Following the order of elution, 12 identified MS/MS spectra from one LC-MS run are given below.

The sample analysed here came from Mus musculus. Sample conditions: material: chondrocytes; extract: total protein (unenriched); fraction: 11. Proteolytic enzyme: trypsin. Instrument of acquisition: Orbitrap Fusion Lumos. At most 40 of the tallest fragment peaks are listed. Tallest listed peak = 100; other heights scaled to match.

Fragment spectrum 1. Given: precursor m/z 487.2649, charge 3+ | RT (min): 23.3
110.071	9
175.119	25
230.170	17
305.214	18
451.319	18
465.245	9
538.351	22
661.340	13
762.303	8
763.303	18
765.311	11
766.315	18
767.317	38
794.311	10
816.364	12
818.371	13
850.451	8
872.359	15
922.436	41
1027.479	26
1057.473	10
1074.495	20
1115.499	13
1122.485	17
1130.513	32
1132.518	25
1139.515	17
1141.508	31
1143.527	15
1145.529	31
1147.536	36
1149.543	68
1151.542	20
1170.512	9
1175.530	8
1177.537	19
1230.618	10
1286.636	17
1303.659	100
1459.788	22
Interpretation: (+304.21)-C(+57.02)RGEDSK(+304.21) (confidence 90%)
Mods: a TMTpro tag on the N-terminus, carbamidomethylation on C1 and a TMTpro tag on K7; Mass error: -1.2 ppm; Bond coverage: 3 of 6; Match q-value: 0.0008; Species: Mus musculus; Order not shown by the fragments: R2-D5
Ion assignments:
- 451.319: y1
- 538.351: y2
- 465.245: b1
- 922.436: b5
- 661.340: b3-NH3
- 1459.788: precursor
- 305.214: tag ion

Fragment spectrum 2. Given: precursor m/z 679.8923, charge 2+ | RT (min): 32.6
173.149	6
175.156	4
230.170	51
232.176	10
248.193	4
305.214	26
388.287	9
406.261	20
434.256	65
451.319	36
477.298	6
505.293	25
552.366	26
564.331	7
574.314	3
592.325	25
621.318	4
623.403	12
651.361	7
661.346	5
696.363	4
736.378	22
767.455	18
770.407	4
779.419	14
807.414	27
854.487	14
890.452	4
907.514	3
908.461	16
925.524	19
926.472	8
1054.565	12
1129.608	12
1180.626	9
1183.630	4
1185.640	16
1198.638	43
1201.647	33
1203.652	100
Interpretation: (+304.21)-EASSGATK(+304.21) (confidence 99%)
Mods: a TMTpro tag on the N-terminus and a TMTpro tag on K8; Mass error: +0.2 ppm; Bond coverage: 6 of 7; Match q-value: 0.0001; Species: Mus musculus; Order not shown by the fragments: S4-G5
Ion assignments:
- 451.319: y1
- 552.366: y2
- 623.403: y3
- 767.455: y5
- 854.487: y6
- 925.524: y7
- 434.256: b1
- 505.293: b2
- 592.325: b3
- 736.378: b5
- 807.414: b6
- 908.461: b7
- 907.514: y7-H2O
- 574.314: b3-H2O
- 661.346: b4-H2O
- 890.452: b7-H2O
- 406.261: a1
- 477.298: a2
- 564.331: a3
- 779.419: a6
- 305.214: tag ion

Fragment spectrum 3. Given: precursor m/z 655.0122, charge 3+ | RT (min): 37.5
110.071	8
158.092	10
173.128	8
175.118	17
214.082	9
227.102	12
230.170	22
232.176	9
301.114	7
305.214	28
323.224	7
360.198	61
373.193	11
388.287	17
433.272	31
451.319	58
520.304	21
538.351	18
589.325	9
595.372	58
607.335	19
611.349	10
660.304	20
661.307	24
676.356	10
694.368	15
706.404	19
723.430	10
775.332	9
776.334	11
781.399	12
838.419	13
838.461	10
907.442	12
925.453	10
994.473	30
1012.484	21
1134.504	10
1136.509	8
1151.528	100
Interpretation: (+304.21)-QSSSSGSSIDQGSK(+304.21) (confidence 99%)
Mods: a TMTpro tag on the N-terminus and a TMTpro tag on K14; Mass error: -0.2 ppm; Bond coverage: 13 of 13; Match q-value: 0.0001; Species: Mus musculus; Order not shown by the fragments: none
Ion assignments:
- 451.319: y1
- 538.351: y2
- 595.372: y3
- 723.430: y4
- 838.461: y5
- 433.272: b1
- 520.304: b2
- 607.335: b3
- 694.368: b4
- 781.399: b5
- 838.419: b6
- 925.453: b7
- 1012.484: b8
- 706.404: y4-NH3
- 589.325: b3-H2O
- 676.356: b4-H2O
- 907.442: b7-H2O
- 994.473: b8-H2O
- 301.114: internal DQG
- 305.214: tag ion

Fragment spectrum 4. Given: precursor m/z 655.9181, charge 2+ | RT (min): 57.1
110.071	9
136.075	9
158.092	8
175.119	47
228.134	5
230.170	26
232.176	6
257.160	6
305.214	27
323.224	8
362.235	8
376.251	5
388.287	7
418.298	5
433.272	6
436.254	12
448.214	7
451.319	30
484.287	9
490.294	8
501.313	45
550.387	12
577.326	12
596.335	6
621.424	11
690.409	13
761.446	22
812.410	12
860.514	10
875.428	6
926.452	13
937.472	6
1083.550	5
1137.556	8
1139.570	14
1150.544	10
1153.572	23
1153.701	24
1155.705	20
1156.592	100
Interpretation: (+304.21)-GQSLAVK(+304.21) (confidence 99%)
Mods: a TMTpro tag on the N-terminus and a TMTpro tag on K7; Mass error: +0.1 ppm; Bond coverage: 6 of 6; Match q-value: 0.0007; Species: Mus musculus; Order not shown by the fragments: none
Ion assignments:
- 451.319: y1
- 550.387: y2
- 621.424: y3
- 362.235: b1
- 490.294: b2
- 577.326: b3
- 690.409: b4
- 761.446: b5
- 860.514: b6
- 305.214: tag ion

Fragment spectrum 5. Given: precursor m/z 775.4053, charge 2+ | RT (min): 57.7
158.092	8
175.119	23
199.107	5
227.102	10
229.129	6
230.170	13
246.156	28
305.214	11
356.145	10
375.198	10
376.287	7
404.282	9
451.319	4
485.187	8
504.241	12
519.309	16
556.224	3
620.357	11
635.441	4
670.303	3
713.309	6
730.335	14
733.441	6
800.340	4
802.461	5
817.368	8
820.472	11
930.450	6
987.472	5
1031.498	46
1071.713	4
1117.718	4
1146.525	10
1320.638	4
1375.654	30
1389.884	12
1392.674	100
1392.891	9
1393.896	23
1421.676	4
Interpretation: (+304.21)-VDTLSPEEEAR (confidence 99%)
Mods: a TMTpro tag on the N-terminus; Mass error: +0.3 ppm; Bond coverage: 9 of 10; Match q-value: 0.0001; Species: Mus musculus; Order not shown by the fragments: P6-E7
Ion assignments:
- 175.119: y1
- 246.156: y2
- 375.198: y3
- 504.241: y4
- 730.335: y6
- 817.368: y7
- 930.450: y8
- 1031.498: y9
- 1146.525: y10
- 404.282: b1
- 519.309: b2
- 620.357: b3
- 733.441: b4
- 820.472: b5
- 158.092: y1-NH3
- 229.129: y2-NH3
- 713.309: y6-NH3
- 800.340: y7-NH3
- 802.461: b5-H2O
- 376.287: a1
- 199.107: internal PE-CO
- 227.102: internal PE
- 356.145: internal PEE
- 485.187: internal PEEE
- 556.224: internal PEEEA
- 305.214: tag ion

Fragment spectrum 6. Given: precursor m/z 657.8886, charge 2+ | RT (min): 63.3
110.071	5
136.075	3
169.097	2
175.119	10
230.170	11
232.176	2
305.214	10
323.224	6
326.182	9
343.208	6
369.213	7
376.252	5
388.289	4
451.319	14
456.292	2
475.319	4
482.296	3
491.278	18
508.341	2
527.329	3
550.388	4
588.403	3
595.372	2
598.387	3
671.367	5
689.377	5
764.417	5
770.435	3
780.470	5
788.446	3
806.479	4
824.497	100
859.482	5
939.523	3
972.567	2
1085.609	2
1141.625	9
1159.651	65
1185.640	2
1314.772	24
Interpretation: (+304.21)-ADLSPAPALR (confidence 98%)
Mods: a TMTpro tag on the N-terminus; Mass error: -0.1 ppm; Bond coverage: 5 of 9; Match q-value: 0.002; Species: Mus musculus; Order not shown by the fragments: L3-P5, P7-L9
Ion assignments:
- 175.119: y1
- 456.292: y4
- 527.329: y5
- 824.497: y8
- 939.523: y9
- 376.252: b1
- 491.278: b2
- 788.446: b5
- 859.482: b6
- 806.479: y8-H2O
- 770.435: b5-H2O
- 1314.772: precursor
- 169.097: internal PA
- 369.213: internal LSPA
- 305.214: tag ion

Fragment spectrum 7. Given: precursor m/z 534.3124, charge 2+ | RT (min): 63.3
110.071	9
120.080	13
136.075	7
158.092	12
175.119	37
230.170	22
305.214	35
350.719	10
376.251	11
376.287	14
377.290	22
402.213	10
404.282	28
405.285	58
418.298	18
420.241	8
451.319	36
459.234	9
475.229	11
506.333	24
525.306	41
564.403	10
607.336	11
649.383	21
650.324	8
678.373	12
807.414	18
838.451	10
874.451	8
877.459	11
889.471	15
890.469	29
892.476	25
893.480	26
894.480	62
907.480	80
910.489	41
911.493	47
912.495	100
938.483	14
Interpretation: (+304.21)-LSSGPFR (confidence 90%)
Mods: a TMTpro tag on the N-terminus; Mass error: +0.6 ppm; Bond coverage: 3 of 6; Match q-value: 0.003; Species: Mus musculus; Order not shown by the fragments: S2-G4, P5-F6
Ion assignments:
- 175.119: y1
- 650.324: y6
- 418.298: b1
- 649.383: b4
- 158.092: y1-NH3
- 402.213: y3-NH3
- 459.234: y4-NH3
- 525.306: precursor-H2O++
- 120.080: imm(F)
- 305.214: tag ion

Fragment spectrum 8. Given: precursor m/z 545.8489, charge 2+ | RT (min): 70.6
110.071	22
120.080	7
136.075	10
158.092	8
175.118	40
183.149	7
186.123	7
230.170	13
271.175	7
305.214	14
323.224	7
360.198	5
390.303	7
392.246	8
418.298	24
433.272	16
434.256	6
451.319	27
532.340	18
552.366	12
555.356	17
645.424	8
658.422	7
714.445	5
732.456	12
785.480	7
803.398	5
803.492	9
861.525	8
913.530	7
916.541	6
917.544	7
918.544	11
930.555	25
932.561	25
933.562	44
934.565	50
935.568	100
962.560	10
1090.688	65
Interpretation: (+304.21)-QVLSALR (confidence 98%)
Mods: a TMTpro tag on the N-terminus; Mass error: +0.2 ppm; Bond coverage: 6 of 6; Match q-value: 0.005; Species: Mus musculus; Order not shown by the fragments: none
Ion assignments:
- 175.118: y1
- 658.422: y6
- 433.272: b1
- 532.340: b2
- 645.424: b3
- 732.456: b4
- 803.492: b5
- 158.092: y1-NH3
- 271.175: y2-NH3
- 714.445: b4-H2O
- 785.480: b5-H2O
- 1090.688: precursor
- 305.214: tag ion

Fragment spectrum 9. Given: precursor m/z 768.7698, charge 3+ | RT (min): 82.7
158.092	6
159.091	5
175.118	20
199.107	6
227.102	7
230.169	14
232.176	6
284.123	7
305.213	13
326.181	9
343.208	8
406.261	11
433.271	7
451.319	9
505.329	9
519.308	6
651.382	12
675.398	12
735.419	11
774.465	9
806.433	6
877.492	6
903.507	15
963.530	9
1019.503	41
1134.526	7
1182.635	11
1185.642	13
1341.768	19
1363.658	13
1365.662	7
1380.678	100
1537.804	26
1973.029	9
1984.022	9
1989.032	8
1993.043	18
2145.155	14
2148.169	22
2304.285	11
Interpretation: (+304.21)-TVTEIDEK(+304.21)EYISLR (confidence 90%)
Mods: a TMTpro tag on the N-terminus and a TMTpro tag on K8; Mass error: +0.3 ppm; Bond coverage: 6 of 13; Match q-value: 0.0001; Species: Mus musculus; Order not shown by the fragments: T3-E4, I5-D6, E7-E9, Y10-L13
Ion assignments:
- 175.118: y1
- 651.382: y5
- 1341.768: y8
- 406.261: b1
- 505.329: b2
- 735.419: b4
- 963.530: b6
- 158.092: y1-NH3
- 2304.285: precursor
- 305.213: tag ion

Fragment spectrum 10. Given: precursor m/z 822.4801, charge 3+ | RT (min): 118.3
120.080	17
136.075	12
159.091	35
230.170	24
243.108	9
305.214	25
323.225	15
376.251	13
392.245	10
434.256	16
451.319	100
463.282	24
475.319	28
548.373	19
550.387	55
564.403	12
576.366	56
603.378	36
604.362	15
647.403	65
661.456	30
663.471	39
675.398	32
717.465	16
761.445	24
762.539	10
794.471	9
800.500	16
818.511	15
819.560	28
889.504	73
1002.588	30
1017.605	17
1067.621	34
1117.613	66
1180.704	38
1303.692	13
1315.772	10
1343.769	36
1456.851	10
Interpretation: (+304.21)-SALANQIDWTEIGVIVK(+304.21) (confidence 99%)
Mods: a TMTpro tag on the N-terminus and a TMTpro tag on K17; Mass error: -0.1 ppm; Bond coverage: 14 of 16; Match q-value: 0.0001; Species: Mus musculus; Order not shown by the fragments: T10-I12
Ion assignments:
- 451.319: y1
- 550.387: y2
- 663.471: y3
- 762.539: y4
- 819.560: y5
- 392.245: b1
- 463.282: b2
- 576.366: b3
- 647.403: b4
- 761.445: b5
- 889.504: b6
- 1002.588: b7
- 1117.613: b8
- 1303.692: b9
- 548.373: a3
- 243.108: internal NQ
- 159.091: imm(W)
- 305.214: tag ion

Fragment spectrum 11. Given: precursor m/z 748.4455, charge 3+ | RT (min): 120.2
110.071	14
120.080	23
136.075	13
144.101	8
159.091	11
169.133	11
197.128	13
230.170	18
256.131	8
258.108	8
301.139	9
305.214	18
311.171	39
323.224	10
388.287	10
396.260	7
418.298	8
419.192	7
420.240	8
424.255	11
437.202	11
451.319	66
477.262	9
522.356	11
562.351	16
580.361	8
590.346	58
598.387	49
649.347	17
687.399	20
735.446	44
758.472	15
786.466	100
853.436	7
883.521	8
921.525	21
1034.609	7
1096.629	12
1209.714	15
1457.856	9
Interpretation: (+304.21)-DGLPVPVNIIWHFK(+304.21) (confidence 99%)
Mods: a TMTpro tag on the N-terminus and a TMTpro tag on K14; Mass error: +1.0 ppm; Bond coverage: 12 of 13; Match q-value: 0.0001; Species: Mus musculus; Order not shown by the fragments: V7-N8
Ion assignments:
- 451.319: y1
- 598.387: y2
- 735.446: y3
- 921.525: y4
- 1034.609: y5
- 1457.856: y9
- 420.240: b1
- 477.262: b2
- 590.346: b3
- 687.399: b4
- 786.466: b5
- 883.521: b6
- 1096.629: b8
- 1209.714: b9
- 562.351: a3
- 758.472: a5
- 169.133: internal PV-CO
- 197.128: internal PV
- 311.171: internal PVN
- 424.255: internal PVNI
- 110.071: imm(H)
- 120.080: imm(F)
- 159.091: imm(W)
- 305.214: tag ion

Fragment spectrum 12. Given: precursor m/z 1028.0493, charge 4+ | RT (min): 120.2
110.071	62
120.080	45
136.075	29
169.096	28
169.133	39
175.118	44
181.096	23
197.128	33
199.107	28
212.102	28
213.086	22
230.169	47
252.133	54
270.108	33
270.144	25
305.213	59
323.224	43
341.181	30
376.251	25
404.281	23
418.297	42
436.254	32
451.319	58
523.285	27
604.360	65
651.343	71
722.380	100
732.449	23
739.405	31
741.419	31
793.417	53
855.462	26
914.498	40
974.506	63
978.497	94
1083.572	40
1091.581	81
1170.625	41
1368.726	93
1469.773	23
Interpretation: (+304.21)-AM(+15.99)QAAGQIPATALLPTMTPDGLAVTPTPVPVVGSQMTR (confidence 90%)
Mods: a TMTpro tag on the N-terminus and oxidation on M2; Mass error: -0.4 ppm; Bond coverage: 12 of 37; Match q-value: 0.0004; Species: Mus musculus; Order not shown by the fragments: G6-Q7, P9-V24, P26-T27, P28-V29, P30-T37
Ion assignments:
- 175.118: y1
- 974.506: y9
- 1170.625: y11
- 1368.726: y13
- 1469.773: y14
- 376.251: b1
- 523.285: b2
- 651.343: b3
- 722.380: b4
- 793.417: b5
- 978.497: b7
- 1091.581: b8
- 914.498: b7-CH4SO
- 169.096: internal PA
- 169.133: internal PV-CO
- 181.096: internal PT-H2O
- 197.128: internal PV
- 199.107: internal PT
- 213.086: internal PD
- 252.133: internal PAT-H2O
- 270.108: internal PDG
- 270.144: internal PAT
- 341.181: internal PATA
- 305.213: tag ion